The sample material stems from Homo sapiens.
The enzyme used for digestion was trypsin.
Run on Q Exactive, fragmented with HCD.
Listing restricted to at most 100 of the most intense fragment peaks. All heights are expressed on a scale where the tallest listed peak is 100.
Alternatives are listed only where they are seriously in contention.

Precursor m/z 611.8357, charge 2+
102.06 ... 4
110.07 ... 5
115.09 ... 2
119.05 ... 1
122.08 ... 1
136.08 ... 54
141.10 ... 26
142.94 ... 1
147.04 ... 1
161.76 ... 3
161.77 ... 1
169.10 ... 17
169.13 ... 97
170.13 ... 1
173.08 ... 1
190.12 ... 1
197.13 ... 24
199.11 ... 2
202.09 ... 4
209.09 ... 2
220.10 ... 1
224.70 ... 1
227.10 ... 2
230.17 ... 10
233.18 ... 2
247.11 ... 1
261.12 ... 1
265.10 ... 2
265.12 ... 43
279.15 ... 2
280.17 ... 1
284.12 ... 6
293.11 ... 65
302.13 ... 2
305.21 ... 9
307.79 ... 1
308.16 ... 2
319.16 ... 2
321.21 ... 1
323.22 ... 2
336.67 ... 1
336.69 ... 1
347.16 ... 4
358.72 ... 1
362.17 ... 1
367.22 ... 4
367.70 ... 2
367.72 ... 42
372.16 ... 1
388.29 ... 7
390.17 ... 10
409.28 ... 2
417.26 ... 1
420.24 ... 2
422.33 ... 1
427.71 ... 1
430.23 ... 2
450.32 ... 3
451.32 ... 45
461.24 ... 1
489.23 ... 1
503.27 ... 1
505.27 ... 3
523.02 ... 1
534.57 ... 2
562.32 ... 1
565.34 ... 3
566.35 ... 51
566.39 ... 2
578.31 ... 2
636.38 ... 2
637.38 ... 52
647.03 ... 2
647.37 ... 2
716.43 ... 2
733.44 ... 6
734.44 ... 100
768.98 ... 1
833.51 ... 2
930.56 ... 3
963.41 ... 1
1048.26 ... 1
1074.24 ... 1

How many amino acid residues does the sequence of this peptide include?
Residues: 8.

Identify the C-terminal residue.
Lysine (K)

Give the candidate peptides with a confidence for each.
YEPVPADK(tmtpro)
Match probability: 99%
Also possible: none found

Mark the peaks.
y1	451.32
y2	566.35
y3	637.38
y4	734.44
y4 2+	367.72
y5	833.51
y5 2+	417.26
y6	930.56
b2	293.11
b3	390.17
b4	489.23
y4-H2O	716.43
y4-H2O 2+	358.72
b3-H2O	372.16
a2	265.12
a3	362.17
a4	461.24
int PA-CO	141.10
int PA	169.10
int PV-CO	169.13
int PV	197.13
int EP-CO	199.11
int EP-H2O	209.09
int EP	227.10
int PAD	284.12
immonium E	102.06
immonium Y	136.08
intact tag	305.21

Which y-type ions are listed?
y1, y2, y3, y4, y5 and y6.

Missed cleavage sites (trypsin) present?
No missed cleavages.

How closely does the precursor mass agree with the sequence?
The m/z calculates to 611.8356, so the error is +0.2 ppm.